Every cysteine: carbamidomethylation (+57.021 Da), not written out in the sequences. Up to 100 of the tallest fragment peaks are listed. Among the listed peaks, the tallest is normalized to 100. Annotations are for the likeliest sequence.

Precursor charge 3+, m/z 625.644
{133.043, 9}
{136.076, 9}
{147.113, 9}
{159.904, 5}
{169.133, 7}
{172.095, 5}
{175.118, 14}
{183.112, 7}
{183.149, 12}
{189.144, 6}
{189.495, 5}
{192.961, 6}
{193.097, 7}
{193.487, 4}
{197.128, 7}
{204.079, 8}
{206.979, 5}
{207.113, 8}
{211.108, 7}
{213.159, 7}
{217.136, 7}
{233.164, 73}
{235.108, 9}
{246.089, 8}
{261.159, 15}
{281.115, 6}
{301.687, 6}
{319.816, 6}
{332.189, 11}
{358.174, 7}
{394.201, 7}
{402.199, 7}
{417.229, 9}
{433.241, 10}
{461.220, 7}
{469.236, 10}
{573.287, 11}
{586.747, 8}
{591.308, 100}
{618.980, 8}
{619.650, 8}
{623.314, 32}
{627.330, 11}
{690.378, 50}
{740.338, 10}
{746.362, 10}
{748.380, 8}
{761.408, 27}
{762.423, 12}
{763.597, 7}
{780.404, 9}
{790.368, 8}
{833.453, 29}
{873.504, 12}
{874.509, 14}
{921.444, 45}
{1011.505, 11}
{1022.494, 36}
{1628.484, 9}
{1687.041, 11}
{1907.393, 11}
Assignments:
147.11 y1
332.19 y3
433.24 y4
591.31 y6
690.38 y7
761.41 y8
921.44 y9
461.22 y9 2+
1022.49 y10
261.16 b2
740.34 b6
233.16 a2
619.65 parent-H2O 3+
207.11 int SF-CO
235.11 int SF
246.09 int MN
133.04 imm C(cam)
Rank 1: FLSFMNLTCAVGTTGQK
Posterior probability: 99%
Mods: only the fixed ones | Chemical formula: C82H131N21O25S2 | Intensity explained: 52% | Backbone bonds with an ion: 10 of 16 | Source protein: Wings apart-like protein homolog (WAPL, Q7Z5K2) | Location: 1162-1178 | Stretches of unproven order: F1-L2, S3-N6, G12-T13, G15-Q16

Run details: The sample analysed here came from Homo sapiens. Sample conditions: strain: K562; treatment: none (nuclear proteome); extract: nuclear extract, FASP digest; method: label-free, SAX fractionation; fraction: SAX pH 6. The protease used was trypsin. The peptide ions were fragmented by HCD.